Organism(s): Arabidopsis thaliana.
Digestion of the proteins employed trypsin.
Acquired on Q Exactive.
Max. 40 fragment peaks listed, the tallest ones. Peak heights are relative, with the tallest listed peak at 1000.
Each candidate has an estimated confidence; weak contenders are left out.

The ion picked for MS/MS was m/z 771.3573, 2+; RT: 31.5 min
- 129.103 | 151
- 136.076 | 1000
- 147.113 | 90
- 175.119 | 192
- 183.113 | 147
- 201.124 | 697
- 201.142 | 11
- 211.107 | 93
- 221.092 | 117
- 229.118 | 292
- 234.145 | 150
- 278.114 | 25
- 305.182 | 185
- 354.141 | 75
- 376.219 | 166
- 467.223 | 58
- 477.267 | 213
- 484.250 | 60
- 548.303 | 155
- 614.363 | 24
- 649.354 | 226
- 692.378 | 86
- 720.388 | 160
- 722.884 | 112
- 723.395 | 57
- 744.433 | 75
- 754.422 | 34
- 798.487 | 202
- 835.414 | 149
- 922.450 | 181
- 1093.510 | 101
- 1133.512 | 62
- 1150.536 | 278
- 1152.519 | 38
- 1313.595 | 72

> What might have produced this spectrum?
EVYGGNSDATATAASK
Match confidence: 0.99
Other candidates: none

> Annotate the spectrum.
129.103 (y1-H2O+) | 136.076 (Imm-Y) | 147.113 (y1+) | 201.124 (a2+) | 211.107 (b2-H2O+) | 221.092 (YG internal) | 229.118 (b2+) | 234.145 (y2+) | 278.114 (YGG internal) | 305.182 (y3+) | 376.219 (y4+) | 477.267 (y5+) | 548.303 (y6+) | 649.354 (y7+) | 720.388 (y8+) | 835.414 (y9+) | 922.450 (y10+) | 1093.510 (y12+) | 1133.512 (y13-NH3+) | 1150.536 (y13+) | 1313.595 (y14+)

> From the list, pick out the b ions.
b2.